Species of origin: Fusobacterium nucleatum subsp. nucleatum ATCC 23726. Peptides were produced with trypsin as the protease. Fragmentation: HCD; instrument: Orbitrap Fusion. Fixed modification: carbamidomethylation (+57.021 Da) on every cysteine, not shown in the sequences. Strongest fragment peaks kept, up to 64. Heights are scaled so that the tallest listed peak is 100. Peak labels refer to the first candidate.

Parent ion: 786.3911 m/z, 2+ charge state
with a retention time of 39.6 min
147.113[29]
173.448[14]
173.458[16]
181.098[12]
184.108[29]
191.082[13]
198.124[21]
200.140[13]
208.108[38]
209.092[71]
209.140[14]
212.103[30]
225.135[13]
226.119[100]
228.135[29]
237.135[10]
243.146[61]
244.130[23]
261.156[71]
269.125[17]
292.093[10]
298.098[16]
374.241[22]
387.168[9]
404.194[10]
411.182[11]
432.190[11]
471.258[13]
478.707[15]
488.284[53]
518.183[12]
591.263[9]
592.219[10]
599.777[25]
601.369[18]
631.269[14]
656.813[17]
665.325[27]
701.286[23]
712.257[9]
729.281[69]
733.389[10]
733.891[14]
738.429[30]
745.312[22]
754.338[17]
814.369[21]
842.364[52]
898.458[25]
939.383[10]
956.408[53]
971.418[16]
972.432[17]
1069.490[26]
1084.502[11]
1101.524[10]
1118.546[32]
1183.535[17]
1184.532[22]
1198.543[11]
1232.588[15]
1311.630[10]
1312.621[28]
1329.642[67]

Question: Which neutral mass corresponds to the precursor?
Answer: Result 1570.768 Da; calc: (m/z − 1.00728) × 2.

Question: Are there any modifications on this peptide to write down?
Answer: No reportable modification.

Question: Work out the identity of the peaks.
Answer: 147.113 -> y1 | 184.108 -> int. NP-CO | 200.140 -> int. IN-CO | 212.103 -> int. NP | 225.135 -> b2-H2O | 226.119 -> b2-NH3 | 228.135 -> int. IN | 243.146 -> b2 | 244.130 -> y2-NH3 | 261.156 -> y2 | 269.125 -> int. PNG | 298.098 -> int. CH | 374.241 -> y3 | 411.182 -> int. CHI | 432.190 -> int. PNGY | 471.258 -> y4-NH3 | 488.284 -> y4 | 518.183 -> int. GYCH | 591.263 -> b10-NH3++ | 592.219 -> int. PNGYC | 599.777 -> b10++ | 601.369 -> y5 | 656.813 -> y11-NH3++ | 665.325 -> y11++ | 729.281 -> int. PNGYCH | 738.429 -> y6 | 898.458 -> y7 | 971.418 -> b8 | 1084.502 -> b9 | 1101.524 -> y9-NH3 | 1118.546 -> y9 | 1198.543 -> b10 | 1232.588 -> y10 | 1311.630 -> b11 | 1312.621 -> y11-NH3 | 1329.642 -> y11

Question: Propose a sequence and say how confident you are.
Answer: KNPNGYCHINLNK
Posterior probability: 0.99
Runners-up: none found

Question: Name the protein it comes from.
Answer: Multifunctional fusion protein (msrB, D5RDT2), residues 327 to 339.

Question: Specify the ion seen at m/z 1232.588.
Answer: The peak at m/z 1232.588 comes from y10, that is, the last 10 residues (NGYCHINLNK), charge 1+.